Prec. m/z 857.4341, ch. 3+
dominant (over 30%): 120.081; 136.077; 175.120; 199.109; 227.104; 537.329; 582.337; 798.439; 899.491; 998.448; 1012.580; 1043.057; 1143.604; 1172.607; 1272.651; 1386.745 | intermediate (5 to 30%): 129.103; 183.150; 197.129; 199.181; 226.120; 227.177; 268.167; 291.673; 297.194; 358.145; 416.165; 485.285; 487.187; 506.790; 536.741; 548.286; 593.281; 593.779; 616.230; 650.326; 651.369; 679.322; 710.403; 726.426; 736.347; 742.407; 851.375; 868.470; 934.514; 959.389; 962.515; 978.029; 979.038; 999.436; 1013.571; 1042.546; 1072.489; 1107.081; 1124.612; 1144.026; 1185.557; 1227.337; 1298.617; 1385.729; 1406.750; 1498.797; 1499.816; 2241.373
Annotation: y1 175.120, y4 537.329, y5 651.369, y6 798.439, y7 899.491, y8 1012.580, y8^2 506.790, y9 1143.604, y10 1272.651, y11 1385.729, y12 1498.797, y16^2 934.514, y17^2 978.029, y18^2 1042.546, y19^2 1107.081, y20^2 1172.607, b2 227.104, b3 358.145, b4 487.187, b5 616.230, b9 959.389, b11 1185.557, b12 1298.617, a2 199.109, internal-LL-CO 199.181, internal-LL 227.177, imm F 120.081, y11+i 1386.745
Leading candidate: PEMEESGAQLLLEMLTFNPHKR
Probability: 0.99
PTMs: none; Theoretical neutral mass: 2569.2669 Da; Share of listed intensity explained: 55%; Backbone bonds with an ion: 16 of 21; Source protein: Cyclin-dependent kinase 4 (CDK4, P11802); Protein positions: 262-283; Protein's organism: Homo sapiens; Stretches of unproven order: P1-E2, G7-Q9, P19-K21

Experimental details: Organism of origin: Homo sapiens. Fragmented using HCD.